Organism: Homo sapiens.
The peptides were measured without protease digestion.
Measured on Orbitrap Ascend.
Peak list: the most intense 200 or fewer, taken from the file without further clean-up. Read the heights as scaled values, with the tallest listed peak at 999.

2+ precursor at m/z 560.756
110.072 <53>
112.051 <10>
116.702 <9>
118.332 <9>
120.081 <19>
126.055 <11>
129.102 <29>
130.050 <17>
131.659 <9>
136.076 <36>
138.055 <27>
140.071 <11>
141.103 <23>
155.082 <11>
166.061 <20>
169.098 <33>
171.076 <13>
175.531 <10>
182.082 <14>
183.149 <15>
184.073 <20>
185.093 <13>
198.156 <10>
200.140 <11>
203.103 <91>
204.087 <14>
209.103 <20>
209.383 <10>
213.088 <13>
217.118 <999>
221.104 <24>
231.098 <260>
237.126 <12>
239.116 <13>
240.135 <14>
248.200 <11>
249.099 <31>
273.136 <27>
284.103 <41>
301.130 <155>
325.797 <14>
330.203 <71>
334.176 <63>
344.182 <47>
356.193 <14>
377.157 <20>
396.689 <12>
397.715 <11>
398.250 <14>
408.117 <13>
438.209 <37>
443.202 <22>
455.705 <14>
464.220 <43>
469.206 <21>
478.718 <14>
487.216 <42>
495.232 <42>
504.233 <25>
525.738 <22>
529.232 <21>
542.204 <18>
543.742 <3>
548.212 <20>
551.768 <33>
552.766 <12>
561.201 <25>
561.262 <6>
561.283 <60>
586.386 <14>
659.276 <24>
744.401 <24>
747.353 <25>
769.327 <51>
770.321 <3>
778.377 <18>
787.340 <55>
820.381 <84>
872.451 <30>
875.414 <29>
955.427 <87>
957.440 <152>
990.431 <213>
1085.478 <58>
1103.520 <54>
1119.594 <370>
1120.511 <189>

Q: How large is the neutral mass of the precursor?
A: Take the m/z, subtract 1.00728, multiply what remains by 2, and you get 1119.497 Da.

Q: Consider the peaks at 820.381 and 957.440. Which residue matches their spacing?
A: Subtraction gives 137.059, which matches the residue mass of histidine (H) (137.059).

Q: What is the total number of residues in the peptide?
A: Residues: 9.

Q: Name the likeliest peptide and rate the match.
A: YHDDKQPAF (0.99)

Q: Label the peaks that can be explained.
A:
110.072 → imm(H)
120.081 → imm(F)
136.076 → imm(Y)
237.126 → y2
273.136 → a2
301.130 → b2
334.176 → y3
344.182 → y6-H2O²⁺
469.206 → b8-H2O²⁺
487.216 → internal-DDKQ
659.276 → b5
769.327 → b6-H2O
770.321 → b6-NH3
787.340 → b6
820.381 → y7
955.427 → b8
957.440 → y8
1120.511 → precursor

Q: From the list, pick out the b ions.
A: b2, b5, b6 and b8.